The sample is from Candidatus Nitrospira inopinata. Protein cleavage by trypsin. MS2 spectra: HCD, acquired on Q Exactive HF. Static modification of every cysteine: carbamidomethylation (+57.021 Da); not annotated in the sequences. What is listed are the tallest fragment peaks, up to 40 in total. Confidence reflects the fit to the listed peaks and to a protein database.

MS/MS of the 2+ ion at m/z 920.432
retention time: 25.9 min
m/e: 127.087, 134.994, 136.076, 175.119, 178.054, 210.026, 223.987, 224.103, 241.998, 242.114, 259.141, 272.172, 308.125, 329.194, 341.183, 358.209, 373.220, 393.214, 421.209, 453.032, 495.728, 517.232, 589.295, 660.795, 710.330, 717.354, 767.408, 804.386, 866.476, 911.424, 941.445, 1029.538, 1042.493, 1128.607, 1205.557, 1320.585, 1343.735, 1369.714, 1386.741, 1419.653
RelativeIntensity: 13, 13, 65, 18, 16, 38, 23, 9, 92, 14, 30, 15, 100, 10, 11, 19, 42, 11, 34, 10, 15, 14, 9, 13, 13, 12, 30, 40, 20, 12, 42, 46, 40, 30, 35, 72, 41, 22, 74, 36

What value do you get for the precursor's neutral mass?
The m/z less the proton mass (1.00728), all multiplied by 2, is 1838.849 Da.

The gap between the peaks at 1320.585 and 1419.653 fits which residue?
That is a gap of 99.068, so it matches valine (V) (residue mass 99.068).

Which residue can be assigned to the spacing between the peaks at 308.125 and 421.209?
The match is leucine or isoleucine (L/I): gap 113.084, residue mass 113.084.

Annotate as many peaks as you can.
y1+ +R (175.119), y2+ +P (272.172), y3+ +T (373.220), y5+ +TD (589.295), y6+ +Q (717.354), y7+ +S (804.386), y8+ +H (941.445), y9+ +T (1042.493), y10+ +Y (1205.557), y11+ +D (1320.585), y11++ (660.795), y12+ +V (1419.653), y12++ (710.330), b3+ +SGY (308.125), b4+ +L (421.209), a4+ (393.214), parent-H2O++ (911.424), Imm-Y (136.076)

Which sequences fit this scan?
SGYLVDYTHSQTDTPR - near certain, 99%